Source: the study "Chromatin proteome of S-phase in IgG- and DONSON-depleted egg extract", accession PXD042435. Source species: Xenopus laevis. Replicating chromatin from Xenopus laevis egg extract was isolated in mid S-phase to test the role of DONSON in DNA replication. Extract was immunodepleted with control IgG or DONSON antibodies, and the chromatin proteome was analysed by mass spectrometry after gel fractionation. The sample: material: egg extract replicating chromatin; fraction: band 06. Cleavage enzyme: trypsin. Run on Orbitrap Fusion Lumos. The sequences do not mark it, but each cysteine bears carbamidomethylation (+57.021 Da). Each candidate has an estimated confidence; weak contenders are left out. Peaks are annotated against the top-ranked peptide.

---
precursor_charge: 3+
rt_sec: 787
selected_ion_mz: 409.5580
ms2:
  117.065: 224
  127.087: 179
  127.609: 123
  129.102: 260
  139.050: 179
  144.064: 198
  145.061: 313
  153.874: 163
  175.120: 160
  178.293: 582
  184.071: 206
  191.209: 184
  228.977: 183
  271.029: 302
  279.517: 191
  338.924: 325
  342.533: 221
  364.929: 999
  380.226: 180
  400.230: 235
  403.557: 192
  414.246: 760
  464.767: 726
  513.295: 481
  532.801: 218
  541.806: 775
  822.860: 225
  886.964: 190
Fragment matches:
  175.120 y1
  400.230 y3
  414.246 y7^2
  464.767 y8^2
  513.295 y9^2
  342.533 y9^3
  541.806 y10^2
  145.061 b2
  532.801 y10-18^2
  184.071 b3-18
  117.065 a2
  403.557 precursor-18^3
Ranking:
  GSGPTTLGRPQR - very strong
Modified residues: none
Chemical formula: C50H87N19O17
Theoretical neutral mass: 1225.6527 Da
Precursor error: -0.5 ppm
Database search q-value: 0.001
Protein match: Nuclear pore complex protein Nup93 (nup93, Q7ZX96)
Protein positions: 766-777
Taxon: Xenopus laevis
Observed mass: 1225.652 Da